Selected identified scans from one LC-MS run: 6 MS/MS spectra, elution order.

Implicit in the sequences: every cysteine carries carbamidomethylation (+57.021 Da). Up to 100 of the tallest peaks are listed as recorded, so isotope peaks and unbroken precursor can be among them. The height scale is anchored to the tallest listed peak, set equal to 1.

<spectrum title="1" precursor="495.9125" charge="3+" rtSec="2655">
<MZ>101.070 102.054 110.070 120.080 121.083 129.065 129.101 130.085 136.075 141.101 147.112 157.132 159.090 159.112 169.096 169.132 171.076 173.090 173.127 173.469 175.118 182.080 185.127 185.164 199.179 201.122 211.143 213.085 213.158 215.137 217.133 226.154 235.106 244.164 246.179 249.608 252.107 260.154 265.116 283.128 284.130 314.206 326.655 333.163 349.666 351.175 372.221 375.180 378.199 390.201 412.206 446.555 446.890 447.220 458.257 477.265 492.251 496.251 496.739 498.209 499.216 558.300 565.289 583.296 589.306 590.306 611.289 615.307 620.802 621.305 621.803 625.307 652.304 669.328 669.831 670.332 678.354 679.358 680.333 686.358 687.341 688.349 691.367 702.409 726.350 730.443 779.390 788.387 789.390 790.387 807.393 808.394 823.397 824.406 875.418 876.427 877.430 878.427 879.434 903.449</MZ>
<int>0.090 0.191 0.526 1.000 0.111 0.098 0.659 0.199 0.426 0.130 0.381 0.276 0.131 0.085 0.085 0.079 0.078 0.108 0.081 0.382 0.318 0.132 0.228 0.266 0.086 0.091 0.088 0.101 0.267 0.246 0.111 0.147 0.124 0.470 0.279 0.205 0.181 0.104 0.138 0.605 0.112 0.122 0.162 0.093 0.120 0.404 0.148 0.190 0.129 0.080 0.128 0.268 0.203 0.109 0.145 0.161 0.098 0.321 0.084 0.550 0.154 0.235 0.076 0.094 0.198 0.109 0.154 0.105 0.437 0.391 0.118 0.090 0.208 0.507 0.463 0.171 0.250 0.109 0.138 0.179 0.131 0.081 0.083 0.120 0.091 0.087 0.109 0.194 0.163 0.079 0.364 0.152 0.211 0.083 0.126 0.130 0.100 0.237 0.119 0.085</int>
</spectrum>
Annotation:
- y1 +K, 147.11
- y2 +P, 244.16
- y4 +GA, 372.22
- y5 +W, 558.30
- y6 +E, 687.34
- y7 +T, 788.39
- y8 +S, 875.42
- y11+++ +VM(ox)I, 412.21
- b2 +HN, 252.11
- b3 +V, 351.18
- b4 +M(ox), 498.21
- b4++, 249.61
- b5 +I, 611.29
- b6++ +S, 349.67
- y1-H2O, 129.10
- y1-NH3, 130.09
- y2-H2O, 226.15
- y6-H2O, 669.33
- b3-H2O, 333.16
- a5, 583.30
- Imm-E, 102.05
- Imm-H, 110.07
- Imm-W, 159.09
- b4 M+1, 499.22
- y6-H2O M+1, 670.33
- y6 M+1, 688.35
- y7 M+1, 789.39
- y7 M+2, 790.39
- y8 M+1, 876.43
- y8 M+2, 877.43
Ranked matches:
#1 HNVM(ox)ISTEWGAPK | very strong

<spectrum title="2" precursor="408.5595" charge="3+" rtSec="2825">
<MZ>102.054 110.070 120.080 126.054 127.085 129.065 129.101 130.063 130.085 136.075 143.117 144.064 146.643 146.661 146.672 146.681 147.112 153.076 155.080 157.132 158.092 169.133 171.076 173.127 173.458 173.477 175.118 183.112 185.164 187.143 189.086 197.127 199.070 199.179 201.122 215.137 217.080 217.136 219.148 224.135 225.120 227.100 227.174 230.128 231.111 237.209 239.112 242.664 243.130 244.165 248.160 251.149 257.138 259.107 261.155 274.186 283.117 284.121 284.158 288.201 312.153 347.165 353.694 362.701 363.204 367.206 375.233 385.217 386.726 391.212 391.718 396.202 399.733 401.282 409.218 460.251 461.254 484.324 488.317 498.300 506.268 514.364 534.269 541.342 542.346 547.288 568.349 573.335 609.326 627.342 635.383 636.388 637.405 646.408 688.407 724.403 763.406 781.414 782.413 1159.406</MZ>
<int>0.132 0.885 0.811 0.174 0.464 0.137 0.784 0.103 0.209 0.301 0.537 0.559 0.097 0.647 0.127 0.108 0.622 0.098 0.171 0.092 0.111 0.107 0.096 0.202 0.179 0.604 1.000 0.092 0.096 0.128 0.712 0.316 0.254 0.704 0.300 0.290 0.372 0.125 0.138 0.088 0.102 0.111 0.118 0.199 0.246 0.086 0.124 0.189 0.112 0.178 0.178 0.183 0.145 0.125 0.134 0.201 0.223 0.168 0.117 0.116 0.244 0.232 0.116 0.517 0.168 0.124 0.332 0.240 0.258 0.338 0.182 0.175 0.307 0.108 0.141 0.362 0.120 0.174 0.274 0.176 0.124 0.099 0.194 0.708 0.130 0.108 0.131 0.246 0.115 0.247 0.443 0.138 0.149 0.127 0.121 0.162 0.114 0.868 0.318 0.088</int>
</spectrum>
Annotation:
- y1 +K, 147.11
- y2 +T, 248.16
- y3 +H, 385.22
- y4 +L, 498.30
- y5 +E, 627.34
- y6++ +P, 362.70
- y7 +G, 781.41
- y7++, 391.21
- b2 +DT, 217.08
- y1-H2O, 129.10
- y1-NH3, 130.09
- y3-H2O, 367.21
- y5-H2O, 609.33
- y6-H2O++, 353.69
- y7-H2O, 763.41
- b2-H2O, 199.07
- b3-H2O, 312.15
- a2, 189.09
- internal GPE, 284.12
- Imm-E, 102.05
- Imm-H, 110.07
- y6++ M+1, 363.20
- y7 M+1, 782.41
Ranked matches:
#1 DTLIGPELHTK | very strong

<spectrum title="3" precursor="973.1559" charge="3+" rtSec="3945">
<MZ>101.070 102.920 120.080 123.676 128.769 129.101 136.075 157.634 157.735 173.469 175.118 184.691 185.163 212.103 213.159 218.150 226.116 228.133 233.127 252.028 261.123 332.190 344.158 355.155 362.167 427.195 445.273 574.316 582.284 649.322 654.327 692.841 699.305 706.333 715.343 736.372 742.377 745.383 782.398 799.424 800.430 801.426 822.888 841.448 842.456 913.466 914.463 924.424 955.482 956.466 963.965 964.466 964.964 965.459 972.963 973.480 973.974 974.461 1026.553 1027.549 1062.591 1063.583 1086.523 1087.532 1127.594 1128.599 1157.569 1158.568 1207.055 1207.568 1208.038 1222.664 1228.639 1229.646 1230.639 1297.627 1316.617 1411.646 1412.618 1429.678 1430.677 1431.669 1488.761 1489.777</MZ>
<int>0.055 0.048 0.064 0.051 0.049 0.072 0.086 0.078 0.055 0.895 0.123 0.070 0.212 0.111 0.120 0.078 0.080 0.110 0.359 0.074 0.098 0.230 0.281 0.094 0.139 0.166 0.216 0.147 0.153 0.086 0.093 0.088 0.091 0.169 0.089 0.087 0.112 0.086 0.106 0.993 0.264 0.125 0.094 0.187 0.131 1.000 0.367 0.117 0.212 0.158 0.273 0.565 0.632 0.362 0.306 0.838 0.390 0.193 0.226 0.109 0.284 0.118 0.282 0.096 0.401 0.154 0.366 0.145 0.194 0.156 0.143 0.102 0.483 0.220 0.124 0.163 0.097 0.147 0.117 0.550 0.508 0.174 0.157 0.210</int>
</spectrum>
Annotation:
- y2 +AK, 218.15
- y3 +N, 332.19
- y4 +I, 445.27
- y5 +E, 574.32
- y7 +PQ, 799.42
- y8 +N, 913.47
- y9 +I, 1026.55
- y10 +T, 1127.59
- y11 +T, 1228.64
- y13 +PY, 1488.76
- b2 +IV, 213.16
- b6, 742.38
- b7 +V, 841.45
- b8 +N, 955.48
- b9 +M, 1086.52
- b10 +A, 1157.57
- b13 +GTN, 1429.68
- b13++, 715.34
- y1-H2O, 129.10
- y7-NH3, 782.40
- y13-NH3++, 736.37
- b12-H2O, 1297.63
- b12-H2O++, 649.32
- b13-H2O, 1411.65
- b13-H2O++, 706.33
- a2, 185.16
- internal NP, 212.10
- internal PQ, 226.12
- internal VQ, 228.13
- internal PY-CO, 233.13
- internal PY, 261.12
- internal PYT-H2O, 344.16
- internal PYT, 362.17
- internal PQEIN, 582.28
- Imm-Q, 101.07
- Imm-Y, 136.08
- y7 M+1, 800.43
- y7 M+2, 801.43
- b7 M+1, 842.46
- y8 M+1, 914.46
- y9 M+1, 1027.55
- b9 M+1, 1087.53
- y10 M+1, 1128.60
- b10 M+1, 1158.57
- y11 M+1, 1229.65
- y11 M+2, 1230.64
- b13 M+1, 1430.68
- b13 M+2, 1431.67
- y13 M+1, 1489.78
Ranked matches:
#1 IVQTYHVNMAGTNPYTTINPQEINAK | very strong

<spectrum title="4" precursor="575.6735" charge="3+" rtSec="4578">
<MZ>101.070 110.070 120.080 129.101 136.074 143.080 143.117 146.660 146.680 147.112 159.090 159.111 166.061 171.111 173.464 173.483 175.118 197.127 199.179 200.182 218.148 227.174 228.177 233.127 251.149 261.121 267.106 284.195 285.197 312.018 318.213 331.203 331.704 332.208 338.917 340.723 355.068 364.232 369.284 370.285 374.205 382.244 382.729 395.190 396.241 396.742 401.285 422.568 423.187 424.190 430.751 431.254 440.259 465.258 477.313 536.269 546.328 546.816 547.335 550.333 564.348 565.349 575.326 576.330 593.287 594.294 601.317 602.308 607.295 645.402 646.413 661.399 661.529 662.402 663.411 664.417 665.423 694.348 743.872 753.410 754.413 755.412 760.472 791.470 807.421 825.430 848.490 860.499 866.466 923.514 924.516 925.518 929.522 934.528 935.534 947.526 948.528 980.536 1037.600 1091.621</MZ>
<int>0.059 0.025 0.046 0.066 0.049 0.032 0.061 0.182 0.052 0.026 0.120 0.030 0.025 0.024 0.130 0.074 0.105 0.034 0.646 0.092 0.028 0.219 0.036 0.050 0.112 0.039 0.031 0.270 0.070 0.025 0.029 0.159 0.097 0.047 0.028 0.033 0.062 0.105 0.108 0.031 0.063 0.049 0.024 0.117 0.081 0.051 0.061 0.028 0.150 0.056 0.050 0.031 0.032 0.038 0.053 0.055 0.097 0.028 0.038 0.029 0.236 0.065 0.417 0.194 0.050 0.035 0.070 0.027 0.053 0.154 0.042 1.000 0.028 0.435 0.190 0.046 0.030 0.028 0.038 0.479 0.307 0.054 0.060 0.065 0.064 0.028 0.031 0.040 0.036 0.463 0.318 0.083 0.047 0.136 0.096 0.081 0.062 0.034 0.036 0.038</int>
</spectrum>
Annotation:
- y1 +R, 175.12
- y3 +IL, 401.29
- y5 +PY, 661.40
- y5++, 331.20
- y6 +V, 760.47
- y8 +SS, 934.53
- b2 +IH, 251.15
- b3 +L, 364.23
- b4 +L, 477.31
- b5 +S, 564.35
- b7 +VQ, 791.47
- b7++, 396.24
- b6-H2O, 645.40
- b8-H2O, 860.50
- b8-H2O++, 430.75
- b9-H2O, 947.53
- internal PYI, 374.21
- Imm-Q, 101.07
- Imm-H, 110.07
- Imm-Y, 136.07
- y5++ M+1, 331.70
- y5++ M+2, 332.21
- b7++ M+1, 396.74
- b8-H2O++ M+1, 431.25
- b5 M+1, 565.35
- y5 M+1, 662.40
- y5 M+2, 663.41
- y5 M+3, 664.42
- y8 M+1, 935.53
- b9-H2O M+1, 948.53
Ranked matches:
#1 IHLLSVQSSVPYILR | very strong

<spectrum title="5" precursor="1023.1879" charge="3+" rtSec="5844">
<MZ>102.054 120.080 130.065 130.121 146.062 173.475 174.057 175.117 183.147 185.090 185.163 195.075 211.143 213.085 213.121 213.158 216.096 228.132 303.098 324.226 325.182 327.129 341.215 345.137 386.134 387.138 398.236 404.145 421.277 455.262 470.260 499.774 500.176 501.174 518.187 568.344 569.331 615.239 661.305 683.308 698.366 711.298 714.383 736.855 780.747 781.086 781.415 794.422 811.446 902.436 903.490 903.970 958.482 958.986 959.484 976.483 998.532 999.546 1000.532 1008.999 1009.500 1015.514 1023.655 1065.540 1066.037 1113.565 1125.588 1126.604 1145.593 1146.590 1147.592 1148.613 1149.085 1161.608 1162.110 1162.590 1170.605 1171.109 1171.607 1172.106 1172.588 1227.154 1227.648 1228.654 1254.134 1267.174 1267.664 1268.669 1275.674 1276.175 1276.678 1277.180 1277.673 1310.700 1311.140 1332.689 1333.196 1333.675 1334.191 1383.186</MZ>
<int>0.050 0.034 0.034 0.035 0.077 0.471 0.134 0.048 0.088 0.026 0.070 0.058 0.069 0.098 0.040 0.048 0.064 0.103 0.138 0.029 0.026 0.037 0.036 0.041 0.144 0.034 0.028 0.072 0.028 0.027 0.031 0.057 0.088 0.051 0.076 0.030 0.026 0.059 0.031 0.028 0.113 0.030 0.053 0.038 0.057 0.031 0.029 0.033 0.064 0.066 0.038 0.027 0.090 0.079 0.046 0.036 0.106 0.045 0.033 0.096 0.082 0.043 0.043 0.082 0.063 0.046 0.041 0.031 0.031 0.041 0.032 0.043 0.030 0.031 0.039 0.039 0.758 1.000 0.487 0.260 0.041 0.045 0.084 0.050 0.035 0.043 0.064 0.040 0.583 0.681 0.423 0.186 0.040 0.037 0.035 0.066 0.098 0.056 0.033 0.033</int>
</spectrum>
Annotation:
- y1 +R, 175.12
- y7, 714.38
- y9 +QR, 998.53
- y9++, 499.77
- y10 +D, 1113.57
- y13++ +PFD, 736.86
- y17++, 958.48
- y18++ +T, 1009.00
- y19++ +L, 1065.54
- y21++ +PI, 1170.61
- y22++ +I, 1227.15
- y23++ +P, 1275.67
- y24++ +N, 1332.69
- b1 +(ac)-M, 174.06
- b2 +E, 303.10
- b3 +T, 404.15
- b4 +N, 518.19
- b5 +P, 615.24
- y21-H2O++, 1161.61
- b3-H2O, 386.13
- b4-H2O, 500.18
- b6-NH3, 711.30
- a1, 146.06
- internal PI-CO, 183.15
- internal PI, 211.14
- internal TN, 216.10
- internal IPI, 324.23
- internal NPI, 325.18
- internal ETN-H2O, 327.13
- internal ETN, 345.14
- internal PIPI, 421.28
- Imm-E, 102.05
- Imm-F, 120.08
- b3-H2O M+1, 387.14
- y17++ M+1, 958.99
- y17++ M+2, 959.48
- y18++ M+1, 1009.50
- y19++ M+1, 1066.04
- y21-H2O++ M+1, 1162.11
- y21++ M+1, 1171.11
- y21++ M+2, 1171.61
- y21++ M+3, 1172.11
- y22++ M+1, 1227.65
- y23++ M+1, 1276.18
- y23++ M+2, 1276.68
- y23++ M+3, 1277.18
- y24++ M+1, 1333.20
Ranked matches:
#1 (ac)-METNPIPILTIQTTPFDDQRPGTNGLR | very strong

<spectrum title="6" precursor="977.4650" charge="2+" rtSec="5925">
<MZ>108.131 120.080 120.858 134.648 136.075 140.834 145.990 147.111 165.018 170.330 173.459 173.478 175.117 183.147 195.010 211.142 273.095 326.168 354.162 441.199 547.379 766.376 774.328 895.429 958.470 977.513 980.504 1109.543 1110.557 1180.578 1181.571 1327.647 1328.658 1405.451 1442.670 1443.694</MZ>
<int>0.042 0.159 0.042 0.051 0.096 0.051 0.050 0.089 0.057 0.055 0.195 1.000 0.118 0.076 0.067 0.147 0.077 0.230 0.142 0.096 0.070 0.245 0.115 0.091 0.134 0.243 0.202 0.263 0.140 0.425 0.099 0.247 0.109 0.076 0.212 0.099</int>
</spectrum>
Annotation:
- y1 +R, 175.12
- y6, 766.38
- y8 +TI, 980.50
- y9 +E, 1109.54
- y10 +A, 1180.58
- y11 +F, 1327.65
- y12 +D, 1442.67
- b7, 774.33
- internal PL-CO, 183.15
- internal PL, 211.14
- internal DPL, 326.17
- Imm-F, 120.08
- Imm-Y, 136.08
- y10 M+1, 1181.57
- y11 M+1, 1328.66
Ranked matches:
#1 GEDPLDFAETIYNNTVR | strong

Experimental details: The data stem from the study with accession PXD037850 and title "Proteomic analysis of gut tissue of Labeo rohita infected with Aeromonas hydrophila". The sample under study is from Labeo rohita. Sample conditions: material: intestine tissue; treatment: vehicle (PBS injection); time: 48 hours post infection. The peptides come from proteins digested with trypsin. The measurements used Orbitrap Fusion as the mass spectrometer and HCD for fragmentation.